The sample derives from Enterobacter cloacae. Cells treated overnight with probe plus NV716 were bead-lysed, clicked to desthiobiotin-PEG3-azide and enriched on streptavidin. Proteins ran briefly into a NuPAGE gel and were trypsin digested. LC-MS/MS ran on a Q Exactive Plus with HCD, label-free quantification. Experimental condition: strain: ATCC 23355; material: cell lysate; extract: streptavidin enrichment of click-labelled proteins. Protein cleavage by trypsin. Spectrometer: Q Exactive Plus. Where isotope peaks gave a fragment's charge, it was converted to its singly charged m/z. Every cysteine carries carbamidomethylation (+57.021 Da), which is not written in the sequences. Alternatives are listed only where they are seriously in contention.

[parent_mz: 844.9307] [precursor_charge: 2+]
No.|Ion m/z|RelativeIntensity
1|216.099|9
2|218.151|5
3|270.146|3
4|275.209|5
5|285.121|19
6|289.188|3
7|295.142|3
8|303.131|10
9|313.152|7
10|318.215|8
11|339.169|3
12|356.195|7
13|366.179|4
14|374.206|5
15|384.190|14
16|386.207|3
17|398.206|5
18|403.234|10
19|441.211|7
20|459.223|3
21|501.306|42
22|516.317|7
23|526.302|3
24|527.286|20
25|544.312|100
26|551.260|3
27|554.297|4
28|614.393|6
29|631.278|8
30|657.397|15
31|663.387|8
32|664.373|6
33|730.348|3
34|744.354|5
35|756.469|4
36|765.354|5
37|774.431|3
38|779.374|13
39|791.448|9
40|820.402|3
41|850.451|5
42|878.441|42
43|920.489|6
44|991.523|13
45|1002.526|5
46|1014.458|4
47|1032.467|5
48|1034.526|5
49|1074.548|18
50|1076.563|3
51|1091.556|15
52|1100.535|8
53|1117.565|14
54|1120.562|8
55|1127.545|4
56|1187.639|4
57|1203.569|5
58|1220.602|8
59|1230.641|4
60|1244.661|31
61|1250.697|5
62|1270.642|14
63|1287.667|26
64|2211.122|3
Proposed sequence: SGASVGIDDMVIPEK(+43.01)K
Confidence: fairly high
Other candidates: n/a
Bonds covered: 10 of 15
From protein: DNA-directed RNA polymerase subunit beta' (rpoC, A0A7H8UAG5)
Species: Enterobacter cloacae
Precursor neutral mass: 1687.847 Da
Stretches of unproven order: S1-A3, D9-M10, P13-E14, K15-K16
Peaks accounted for:
| m/z | ion |
|---|---|
| 318.215 | y2 |
| 544.312 | y4 |
| 657.397 | y5 |
| 756.469 | y6 |
| 1002.526 | y8 |
| 1117.565 | y9 |
| 1230.641 | y10 |
| 1287.667 | y11 |
| 216.099 | b3 |
| 303.131 | b4 |
| 459.223 | b6 |
| 1032.467 | b11 |
| 526.302 | y4-H2O |
| 527.286 | y4-NH3 |
| 1100.535 | y9-NH3 |
| 1270.642 | y11-NH3 |
| 285.121 | b4-H2O |
| 384.190 | b5-H2O |
| 441.211 | b6-H2O |
| 554.297 | b7-H2O |
| 1014.458 | b11-H2O |
| 1127.545 | b12-H2O |
| 398.206 | int(PEK(+43.01)) |